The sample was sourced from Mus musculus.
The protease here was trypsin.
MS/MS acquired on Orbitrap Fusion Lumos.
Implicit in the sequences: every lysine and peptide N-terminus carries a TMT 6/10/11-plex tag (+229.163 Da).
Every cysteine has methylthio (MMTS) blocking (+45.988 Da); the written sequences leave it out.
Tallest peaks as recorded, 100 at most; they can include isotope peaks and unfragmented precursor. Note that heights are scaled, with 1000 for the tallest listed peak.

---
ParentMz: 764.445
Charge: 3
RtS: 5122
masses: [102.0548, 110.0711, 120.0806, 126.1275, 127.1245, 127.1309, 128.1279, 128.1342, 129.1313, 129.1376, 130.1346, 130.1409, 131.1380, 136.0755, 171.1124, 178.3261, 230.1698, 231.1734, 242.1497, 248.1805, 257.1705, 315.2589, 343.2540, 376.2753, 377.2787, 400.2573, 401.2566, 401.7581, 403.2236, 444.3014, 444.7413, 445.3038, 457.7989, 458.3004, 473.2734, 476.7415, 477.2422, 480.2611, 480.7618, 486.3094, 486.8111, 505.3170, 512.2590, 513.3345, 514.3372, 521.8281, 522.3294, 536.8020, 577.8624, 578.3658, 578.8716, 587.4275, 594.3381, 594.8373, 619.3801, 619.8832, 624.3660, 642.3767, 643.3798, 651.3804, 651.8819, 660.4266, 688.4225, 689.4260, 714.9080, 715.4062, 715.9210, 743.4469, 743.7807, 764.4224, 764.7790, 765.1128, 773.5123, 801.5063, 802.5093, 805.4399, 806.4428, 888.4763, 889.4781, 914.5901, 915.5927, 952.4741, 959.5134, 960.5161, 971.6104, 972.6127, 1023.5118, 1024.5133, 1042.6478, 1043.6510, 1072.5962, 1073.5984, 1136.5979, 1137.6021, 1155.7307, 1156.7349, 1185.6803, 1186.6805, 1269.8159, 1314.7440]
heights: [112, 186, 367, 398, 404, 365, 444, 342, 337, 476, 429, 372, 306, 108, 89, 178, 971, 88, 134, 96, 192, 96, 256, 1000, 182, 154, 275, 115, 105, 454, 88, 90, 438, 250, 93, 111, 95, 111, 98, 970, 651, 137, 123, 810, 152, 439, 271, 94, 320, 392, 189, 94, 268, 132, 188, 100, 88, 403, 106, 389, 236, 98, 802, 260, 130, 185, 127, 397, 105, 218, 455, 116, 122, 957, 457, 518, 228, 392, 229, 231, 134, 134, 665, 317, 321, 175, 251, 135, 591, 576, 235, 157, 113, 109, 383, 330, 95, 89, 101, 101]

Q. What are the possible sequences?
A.
1. LTPFILGALIAM(ox)YEHK (prob. 0.99)

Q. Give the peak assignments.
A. y1+ (376.2753), y2+ (513.3345), y2++ (257.1705), y3+ (642.3767), y4+ (805.4399), y4++ (403.2236), y5+ (952.4741), y5++ (476.7415), y6+ (1023.5118), y6++ (512.2590), y7+ (1136.5979), b1+ (343.2540), b2+ (444.3014), b4+ (688.4225), b5+ (801.5063), b6+ (914.5901), b7+ (971.6104), b8+ (1042.6478), b9+ (1155.7307), y3-H2O+ (624.3660), y5-CH4SO+ (888.4763), y5-CH4SO++ (444.7413), y6-CH4SO+ (959.5134), y6-CH4SO++ (480.2611), y7-CH4SO+ (1072.5962), y8-CH4SO+ (1185.6803), a1+ (315.2589), a4+ (660.4266), a5+ (773.5123), int. LG (171.1124), int. LGA (242.1497), immonium E (102.0548), immonium H (110.0711), immonium F (120.0806), immonium Y (136.0755), cleaved tag (230.1698), tag reporter (126.1275), tag reporter (127.1245), tag reporter (127.1309), tag reporter (128.1279), tag reporter (128.1342), tag reporter (129.1313), tag reporter (129.1376), tag reporter (130.1346), tag reporter (130.1409), tag reporter (131.1380), cleaved tag isotope (231.1734), y1+ isotope (377.2787), b2+ isotope (445.3038), y5++ isotope (477.2422), y6-CH4SO++ isotope (480.7618), y2+ isotope (514.3372), y3+ isotope (643.3798), b4+ isotope (689.4260), b5+ isotope (802.5093), y4+ isotope (806.4428), y5-CH4SO+ isotope (889.4781), b6+ isotope (915.5927), y6-CH4SO+ isotope (960.5161), b7+ isotope (972.6127), y6+ isotope (1024.5133), b8+ isotope (1043.6510), y7-CH4SO+ isotope (1073.5984), y7+ isotope (1137.6021), b9+ isotope (1156.7349), y8-CH4SO+ isotope (1186.6805)

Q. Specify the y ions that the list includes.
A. y1, y2, y3, y4, y5, y6 and y7.

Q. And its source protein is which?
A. Glucose-6-phosphate isomerase (Gpi, P06745), residues 482 to 497.

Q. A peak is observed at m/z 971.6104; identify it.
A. m/z 971.6104 is due to b7+, that is, the first 7 residues (LTPFILG), charge 1+.